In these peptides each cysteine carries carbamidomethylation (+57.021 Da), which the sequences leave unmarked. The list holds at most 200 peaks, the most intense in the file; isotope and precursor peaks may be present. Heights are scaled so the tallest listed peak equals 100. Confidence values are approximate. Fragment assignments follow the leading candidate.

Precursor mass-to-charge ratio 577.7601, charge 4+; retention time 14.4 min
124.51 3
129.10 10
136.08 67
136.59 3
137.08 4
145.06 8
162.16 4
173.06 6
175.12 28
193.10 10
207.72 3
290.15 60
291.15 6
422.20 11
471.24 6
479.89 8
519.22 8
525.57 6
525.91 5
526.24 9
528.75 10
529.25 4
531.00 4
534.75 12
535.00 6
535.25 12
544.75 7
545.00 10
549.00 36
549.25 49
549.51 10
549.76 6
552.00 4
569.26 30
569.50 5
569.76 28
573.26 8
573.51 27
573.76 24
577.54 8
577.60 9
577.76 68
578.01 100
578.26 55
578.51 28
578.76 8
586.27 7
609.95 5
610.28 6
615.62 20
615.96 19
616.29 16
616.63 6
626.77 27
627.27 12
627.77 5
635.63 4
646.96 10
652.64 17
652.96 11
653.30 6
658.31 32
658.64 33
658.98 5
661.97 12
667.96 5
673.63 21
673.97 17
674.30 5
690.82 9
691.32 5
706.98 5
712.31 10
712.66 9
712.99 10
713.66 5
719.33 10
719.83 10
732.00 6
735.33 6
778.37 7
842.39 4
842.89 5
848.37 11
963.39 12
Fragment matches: y1 175.12; y2 290.15; y5 519.22; y10++ 569.26; y11++ 626.77; y12++ 690.82; y13++ 719.33; y13+++ 479.89; y14+++ 525.57; y16+++ 615.62; y17+++ 658.31; y18+++ 712.66; y18++++ 534.75; y19++++ 549.00; b2 173.06; b9++ 528.75; b10++ 586.27; b18+++ 673.63; a2 145.06; precursor-H2O++++ 573.26; precursor-NH3++++ 573.51; precursor++++ 577.76; imm Y 136.08; imm Y 13C 137.08; y2 13C 291.15; y14+++ 13C 525.91; y14+++ 13C2 526.24; b9++ 13C 529.25; y18++++ 13C 535.00; y18++++ 13C2 535.25; y19++++ 13C 549.25; y19++++ 13C2 549.51; y10++ 13C 569.76; precursor-NH3++++ 13C 573.76; precursor++++ 13C 578.01; precursor++++ 13C2 578.26; precursor++++ 13C3 578.51; y16+++ 13C 615.96; y16+++ 13C2 616.29; y16+++ 13C3 616.63; y11++ 13C 627.27; y11++ 13C2 627.77; y17+++ 13C 658.64; b18+++ 13C 673.97; y12++ 13C 691.32; y18+++ 13C 712.99; y13++ 13C 719.83
Ranked matches: {"DGYQNRHGKDGYQNRGGDDR": "99%"}
Modifications: none | Molecular formula: C92H138N36O35 | Calculated monoisotopic mass: 2307.0125 Da | Error: -0.5 ppm | Share of listed intensity explained: 79% | Bond coverage: 12 of 19 | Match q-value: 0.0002 | Source protein: Caprin homolog (LOC113508429, A0A7E5X247) | Location: 519-538 | Species: Trichoplusia ni

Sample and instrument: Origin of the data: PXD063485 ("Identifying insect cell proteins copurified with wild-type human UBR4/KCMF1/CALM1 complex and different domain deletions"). Species sampled: Trichoplusia ni. The sample: strain: High Five cells; material: purified recombinant human UBR4/KCMF1/CALM1 complex with copurified insect proteins; extract: HisTrap affinity and size-exclusion purification. Digest: Asp-N. Fragmentation by HCD; spectra measured on Orbitrap Exploris 480.